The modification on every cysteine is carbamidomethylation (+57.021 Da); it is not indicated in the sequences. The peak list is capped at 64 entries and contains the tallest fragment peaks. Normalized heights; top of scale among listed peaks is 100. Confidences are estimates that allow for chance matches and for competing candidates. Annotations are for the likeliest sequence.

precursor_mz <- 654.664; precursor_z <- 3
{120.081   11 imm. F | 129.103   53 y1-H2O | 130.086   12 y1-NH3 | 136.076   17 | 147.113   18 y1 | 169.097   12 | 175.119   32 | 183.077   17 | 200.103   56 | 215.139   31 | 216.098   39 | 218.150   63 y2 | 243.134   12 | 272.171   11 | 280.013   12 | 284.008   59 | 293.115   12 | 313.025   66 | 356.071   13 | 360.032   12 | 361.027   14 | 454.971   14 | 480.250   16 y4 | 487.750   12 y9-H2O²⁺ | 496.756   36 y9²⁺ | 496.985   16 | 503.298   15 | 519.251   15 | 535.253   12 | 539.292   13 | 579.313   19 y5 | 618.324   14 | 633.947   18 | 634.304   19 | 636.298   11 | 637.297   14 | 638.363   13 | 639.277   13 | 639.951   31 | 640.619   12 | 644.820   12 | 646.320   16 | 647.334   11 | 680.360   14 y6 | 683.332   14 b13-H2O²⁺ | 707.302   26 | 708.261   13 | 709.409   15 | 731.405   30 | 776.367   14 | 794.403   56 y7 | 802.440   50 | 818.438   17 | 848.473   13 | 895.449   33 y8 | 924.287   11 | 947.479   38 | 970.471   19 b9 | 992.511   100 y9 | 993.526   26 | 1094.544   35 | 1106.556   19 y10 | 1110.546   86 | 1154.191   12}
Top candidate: [Acetyl]-AAKNQVAMNPTNTVFDAK, probability 95%
PTMs: acetylation on the N-terminus
Formula: C84H136N24O28S
Calculated monoisotopic mass: 1960.9677 Da
Intensity explained: 32%
Source protein: Heat shock cognate 71 kDa protein (HSPA8, P11142)
Organism: Homo sapiens

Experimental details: organism=Homo sapiens. The method of fragmentation was HCD.